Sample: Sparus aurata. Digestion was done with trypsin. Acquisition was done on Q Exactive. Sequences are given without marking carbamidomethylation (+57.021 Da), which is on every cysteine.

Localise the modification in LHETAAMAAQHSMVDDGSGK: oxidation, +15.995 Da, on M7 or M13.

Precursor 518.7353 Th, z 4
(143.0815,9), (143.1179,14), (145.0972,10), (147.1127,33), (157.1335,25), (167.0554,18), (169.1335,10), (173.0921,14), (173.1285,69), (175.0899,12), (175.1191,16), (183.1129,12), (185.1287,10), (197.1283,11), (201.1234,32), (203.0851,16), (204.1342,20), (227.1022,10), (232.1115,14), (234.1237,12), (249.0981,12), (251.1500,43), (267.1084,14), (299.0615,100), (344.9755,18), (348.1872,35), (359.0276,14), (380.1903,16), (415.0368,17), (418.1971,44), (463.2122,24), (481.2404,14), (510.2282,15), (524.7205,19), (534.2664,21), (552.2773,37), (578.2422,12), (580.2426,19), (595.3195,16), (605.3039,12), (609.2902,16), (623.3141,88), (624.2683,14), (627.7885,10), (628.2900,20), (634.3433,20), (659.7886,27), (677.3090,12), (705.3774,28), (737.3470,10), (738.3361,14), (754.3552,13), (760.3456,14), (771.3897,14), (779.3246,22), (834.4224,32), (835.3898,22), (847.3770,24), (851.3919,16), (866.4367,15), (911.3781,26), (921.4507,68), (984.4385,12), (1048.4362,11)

Placement on M13 fits y10^2 at 524.7205, y13^2 at 659.7886 and b7 at 754.3552; placement on M7 does not. So it is M13: LHETAAMAAQHSM(+15.99)VDDGSGK.

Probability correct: 99%
Peaks accounted for: {"y1": 147.11, "y2": 204.13, "y5^2": 232.11, "b2": 251.15, "y4": 348.19, "b3": 380.19, "y5": 463.21, "b4": 481.24, "y10^2": 524.72, "b5-H2O": 534.27, "b5": 552.28, "y6": 578.24, "y11-NH3^2": 580.24, "a6": 595.32, "b6-H2O": 605.30, "b6": 623.31, "y12^2": 624.27, "y13-CH4SO^2": 627.79, "y13^2": 659.79, "y7": 677.31, "b7": 754.36, "y8-CH4SO": 760.35, "y9-CH4SO": 847.38, "y9": 911.38, "y10-CH4SO": 984.44, "y10": 1048.44}
Likely interfering peptide: ISEASDATLK [z=2] - b2 201.12, y6 634.34, y7 705.38, y8 834.42, y9 921.45